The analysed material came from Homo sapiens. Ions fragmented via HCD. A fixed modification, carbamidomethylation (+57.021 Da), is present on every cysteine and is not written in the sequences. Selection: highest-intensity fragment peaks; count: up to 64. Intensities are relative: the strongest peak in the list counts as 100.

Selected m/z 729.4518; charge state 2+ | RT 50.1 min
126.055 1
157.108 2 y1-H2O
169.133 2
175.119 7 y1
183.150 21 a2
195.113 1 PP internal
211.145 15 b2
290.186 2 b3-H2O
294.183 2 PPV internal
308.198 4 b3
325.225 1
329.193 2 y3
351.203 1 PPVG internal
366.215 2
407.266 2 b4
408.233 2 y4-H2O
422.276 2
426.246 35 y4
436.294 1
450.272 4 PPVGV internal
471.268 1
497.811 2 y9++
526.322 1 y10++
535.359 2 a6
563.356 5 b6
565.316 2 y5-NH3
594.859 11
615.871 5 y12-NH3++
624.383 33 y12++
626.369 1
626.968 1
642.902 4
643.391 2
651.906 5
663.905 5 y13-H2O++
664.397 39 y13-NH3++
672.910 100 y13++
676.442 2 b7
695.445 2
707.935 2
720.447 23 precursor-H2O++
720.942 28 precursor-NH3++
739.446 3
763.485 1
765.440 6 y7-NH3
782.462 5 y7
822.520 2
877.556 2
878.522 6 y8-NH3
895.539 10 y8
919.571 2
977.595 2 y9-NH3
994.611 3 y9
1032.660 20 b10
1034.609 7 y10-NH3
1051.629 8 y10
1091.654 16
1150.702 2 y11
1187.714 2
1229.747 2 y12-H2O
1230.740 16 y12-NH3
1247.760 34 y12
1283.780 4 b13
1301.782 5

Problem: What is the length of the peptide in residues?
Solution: Its length is 14 residues.

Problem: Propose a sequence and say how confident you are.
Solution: LPPVGVLSLRPPGR - secure, 99%